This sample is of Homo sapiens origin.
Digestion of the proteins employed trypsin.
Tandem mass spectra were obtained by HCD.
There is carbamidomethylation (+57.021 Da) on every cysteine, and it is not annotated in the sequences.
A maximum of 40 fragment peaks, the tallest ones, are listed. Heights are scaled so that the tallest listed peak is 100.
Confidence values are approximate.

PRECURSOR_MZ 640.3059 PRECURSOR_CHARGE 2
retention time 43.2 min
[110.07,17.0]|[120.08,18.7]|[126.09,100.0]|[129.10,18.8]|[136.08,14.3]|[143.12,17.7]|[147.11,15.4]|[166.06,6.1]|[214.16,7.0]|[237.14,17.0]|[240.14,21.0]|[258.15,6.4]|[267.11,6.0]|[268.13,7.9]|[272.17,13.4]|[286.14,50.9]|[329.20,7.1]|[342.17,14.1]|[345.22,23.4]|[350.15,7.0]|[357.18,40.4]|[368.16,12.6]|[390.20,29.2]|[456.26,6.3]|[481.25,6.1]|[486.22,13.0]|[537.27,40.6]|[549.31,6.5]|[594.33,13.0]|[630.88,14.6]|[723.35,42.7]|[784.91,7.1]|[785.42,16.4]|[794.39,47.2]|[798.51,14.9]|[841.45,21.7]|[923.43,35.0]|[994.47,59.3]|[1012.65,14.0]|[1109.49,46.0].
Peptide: [+42.0106]-KDAEAWFNEK
Confidence: confident
Monoisotopic mass: 1278.5881 Da; Mass error: +7.2 ppm; Precursor neutral mass: 1278.597 Da; Order not shown by the fragments: N8-E9
Identified fragments: 147.11 (y1 +K) | 390.20 (y3 +NE) | 537.27 (y4 +F) | 723.35 (y5 +W) | 794.39 (y6 +A) | 923.43 (y7 +E) | 994.47 (y8 +A) | 1109.49 (y9 +D) | 286.14 (b2 +[+42.0106]-KD) | 357.18 (b3 +A) | 486.22 (b4 +E) | 129.10 (y1-H2O) | 268.13 (b2-H2O) | 143.12 (a1) | 258.15 (a2) | 120.08 (imm F)